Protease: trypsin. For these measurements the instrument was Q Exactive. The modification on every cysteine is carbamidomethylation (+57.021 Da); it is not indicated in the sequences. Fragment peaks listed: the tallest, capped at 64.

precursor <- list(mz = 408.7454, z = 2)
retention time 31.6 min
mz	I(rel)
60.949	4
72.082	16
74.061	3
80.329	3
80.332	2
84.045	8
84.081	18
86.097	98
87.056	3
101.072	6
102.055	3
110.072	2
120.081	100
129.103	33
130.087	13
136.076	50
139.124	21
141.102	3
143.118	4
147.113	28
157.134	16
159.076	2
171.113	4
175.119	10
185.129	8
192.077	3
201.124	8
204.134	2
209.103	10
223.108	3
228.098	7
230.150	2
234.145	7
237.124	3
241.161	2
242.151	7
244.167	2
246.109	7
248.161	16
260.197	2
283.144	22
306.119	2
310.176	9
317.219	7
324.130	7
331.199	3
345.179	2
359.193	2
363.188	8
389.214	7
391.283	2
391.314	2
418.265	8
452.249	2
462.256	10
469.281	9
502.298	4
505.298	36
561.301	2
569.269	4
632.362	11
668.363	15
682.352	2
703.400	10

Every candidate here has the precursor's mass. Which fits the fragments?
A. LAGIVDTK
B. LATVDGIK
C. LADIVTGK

Candidate A. b and y ions with a match: 8 for A, 6 for B and 5 for C.

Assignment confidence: 0.99
Peak annotations: 147.11 y1, 248.16 y2, 363.19 y3, 462.26 y4, 632.36 y6, 703.40 y7, 185.13 b2, 242.15 b3, 129.10 y1-H2O, 130.09 y1-NH3, 230.15 y2-H2O, 345.18 y3-H2O, 157.13 a2, 72.08 imm V, 74.06 imm T, 84.08 imm K-NH3, 86.10 imm L/I
Probably co-isolated: FYSTGLK (2+, m/z 408.22): 260.20 y2, 317.22 y3, 418.27 y4, 505.30 y5, 668.36 y6